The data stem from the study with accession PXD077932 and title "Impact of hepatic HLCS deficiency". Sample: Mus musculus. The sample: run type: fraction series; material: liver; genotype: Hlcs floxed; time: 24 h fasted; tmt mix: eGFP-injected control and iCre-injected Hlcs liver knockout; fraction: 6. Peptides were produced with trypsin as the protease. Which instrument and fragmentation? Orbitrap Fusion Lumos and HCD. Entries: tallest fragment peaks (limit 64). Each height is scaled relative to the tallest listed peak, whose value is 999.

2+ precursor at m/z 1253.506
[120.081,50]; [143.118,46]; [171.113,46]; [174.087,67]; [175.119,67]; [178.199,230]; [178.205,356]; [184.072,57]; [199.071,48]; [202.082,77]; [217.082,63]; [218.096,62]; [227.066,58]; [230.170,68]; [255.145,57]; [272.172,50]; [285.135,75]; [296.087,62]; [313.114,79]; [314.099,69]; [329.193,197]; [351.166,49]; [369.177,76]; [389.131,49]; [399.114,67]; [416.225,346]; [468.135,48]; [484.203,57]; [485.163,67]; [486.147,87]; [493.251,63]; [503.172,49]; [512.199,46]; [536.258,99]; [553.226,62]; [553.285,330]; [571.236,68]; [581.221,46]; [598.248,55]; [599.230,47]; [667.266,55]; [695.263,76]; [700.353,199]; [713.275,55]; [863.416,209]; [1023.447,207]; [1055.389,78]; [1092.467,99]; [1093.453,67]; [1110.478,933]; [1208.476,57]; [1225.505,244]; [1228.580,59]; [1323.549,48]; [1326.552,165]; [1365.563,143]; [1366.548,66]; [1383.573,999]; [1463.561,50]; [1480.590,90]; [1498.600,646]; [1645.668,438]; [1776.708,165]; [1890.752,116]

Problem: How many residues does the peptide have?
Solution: Length: 22 residues.

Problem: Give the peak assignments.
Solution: 175.119 [y1] | 272.172 [y2] | 329.193 [y3] | 416.225 [y4] | 553.285 [y5] | 700.353 [y6] | 863.416 [y7] | 1023.447 [y8] | 1110.478 [y9] | 1225.505 [y10] | 1326.552 [y11] | 1383.573 [y12] | 1498.600 [y13] | 1645.668 [y14] | 1776.708 [y15] | 1890.752 [y16] | 202.082 [b2] | 503.172 [b5] | 255.145 [y2-NH3] | 536.258 [y5-NH3] | 1092.467 [y9-H2O] | 1093.453 [y9-NH3] | 1208.476 [y10-NH3] | 1365.563 [y12-H2O] | 1366.548 [y12-NH3] | 1480.590 [y13-H2O] | 184.072 [b2-H2O] | 313.114 [b3-H2O] | 314.099 [b3-NH3] | 485.163 [b5-H2O] | 486.147 [b5-NH3] | 598.248 [b6-H2O] | 599.230 [b6-NH3] | 713.275 [b7-NH3] | 174.087 [a2] | 143.118 [GL-CO internal] | 171.113 [GL internal] | 199.071 [SE-H2O internal] | 217.082 [SE internal] | 285.135 [FH internal] | 389.131 [SEDG internal] | 120.081 [imm(F)]

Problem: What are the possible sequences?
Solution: NSEDGLNMFDGTDSC(+57.02)YFHSGPR, 99%

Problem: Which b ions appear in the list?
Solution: b2 and b5.

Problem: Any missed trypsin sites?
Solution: No missed cleavages.

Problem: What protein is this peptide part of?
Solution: 1,4-alpha-glucan-branching enzyme (Gbe1, Q9D6Y9), residues 295 to 316; it is shared, with other genes numbering 1.

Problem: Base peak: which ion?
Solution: m/z 1383.573 is due to y12, that is, the last 12 residues (GTDSCYFHSGPR), charge 1+.